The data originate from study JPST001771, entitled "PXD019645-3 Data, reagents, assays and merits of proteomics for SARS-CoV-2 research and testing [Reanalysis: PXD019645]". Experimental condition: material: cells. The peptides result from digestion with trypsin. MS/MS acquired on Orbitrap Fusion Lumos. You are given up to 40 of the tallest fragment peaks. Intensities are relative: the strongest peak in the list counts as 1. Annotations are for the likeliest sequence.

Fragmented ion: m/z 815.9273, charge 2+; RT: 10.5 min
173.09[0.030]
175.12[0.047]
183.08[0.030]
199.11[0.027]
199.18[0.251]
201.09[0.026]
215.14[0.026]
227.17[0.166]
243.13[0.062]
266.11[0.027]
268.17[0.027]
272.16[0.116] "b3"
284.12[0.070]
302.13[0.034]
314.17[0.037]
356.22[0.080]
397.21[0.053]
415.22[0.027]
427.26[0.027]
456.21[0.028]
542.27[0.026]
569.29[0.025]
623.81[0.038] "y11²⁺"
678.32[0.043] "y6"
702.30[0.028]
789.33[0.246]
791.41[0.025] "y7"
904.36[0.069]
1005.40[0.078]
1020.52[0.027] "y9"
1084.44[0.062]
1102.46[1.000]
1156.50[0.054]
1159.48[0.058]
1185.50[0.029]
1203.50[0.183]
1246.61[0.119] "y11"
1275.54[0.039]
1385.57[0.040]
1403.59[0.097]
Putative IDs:
* TGIIPETQIVTC[Carbamidomethyl]NGK (confidence 0.90)
Mods: carbamidomethylation on C12
Bonds covered: 5 of 14
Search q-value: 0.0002
Further peaks fit a co-eluting peptide: LLEATPTDSC[Carbamidomethyl]GYFR (2+), giving y1 = 175.12, b2 = 227.17, b3 = 356.22, b4 = 427.26, y4 = 542.27, y5 = 702.30, y6 = 789.33, y7 = 904.36, y8 = 1005.40, y9 = 1102.46, y10 = 1203.50, y12 = 1403.59